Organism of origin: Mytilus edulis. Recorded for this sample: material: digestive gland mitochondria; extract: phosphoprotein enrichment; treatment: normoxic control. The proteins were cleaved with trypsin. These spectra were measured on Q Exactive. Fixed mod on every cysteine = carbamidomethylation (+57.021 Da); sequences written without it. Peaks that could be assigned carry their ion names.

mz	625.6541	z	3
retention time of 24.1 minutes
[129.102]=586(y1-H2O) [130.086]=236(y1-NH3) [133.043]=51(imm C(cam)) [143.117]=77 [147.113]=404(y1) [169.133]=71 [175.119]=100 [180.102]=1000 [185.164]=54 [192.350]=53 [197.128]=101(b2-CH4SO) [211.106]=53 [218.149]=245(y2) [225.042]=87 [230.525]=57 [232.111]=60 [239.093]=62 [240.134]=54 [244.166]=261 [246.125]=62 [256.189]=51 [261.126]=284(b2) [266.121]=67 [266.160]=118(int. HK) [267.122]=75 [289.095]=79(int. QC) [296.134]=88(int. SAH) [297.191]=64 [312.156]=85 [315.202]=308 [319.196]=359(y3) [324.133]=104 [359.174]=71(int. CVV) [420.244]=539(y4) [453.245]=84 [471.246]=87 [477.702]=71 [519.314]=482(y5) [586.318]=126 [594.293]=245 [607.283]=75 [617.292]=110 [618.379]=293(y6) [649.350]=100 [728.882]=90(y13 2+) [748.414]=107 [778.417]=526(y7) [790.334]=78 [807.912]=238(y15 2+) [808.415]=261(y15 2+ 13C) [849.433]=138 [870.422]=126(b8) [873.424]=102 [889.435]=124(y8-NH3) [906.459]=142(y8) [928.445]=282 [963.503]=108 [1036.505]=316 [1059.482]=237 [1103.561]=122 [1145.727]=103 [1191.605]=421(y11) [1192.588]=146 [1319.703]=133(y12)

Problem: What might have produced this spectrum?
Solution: IM[Oxidation]SAHKGEVQCVVTTAK - very high, 99%

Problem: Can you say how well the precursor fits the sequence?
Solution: The calculated m/z equals 625.6536; accordingly, the error equals +0.8 ppm.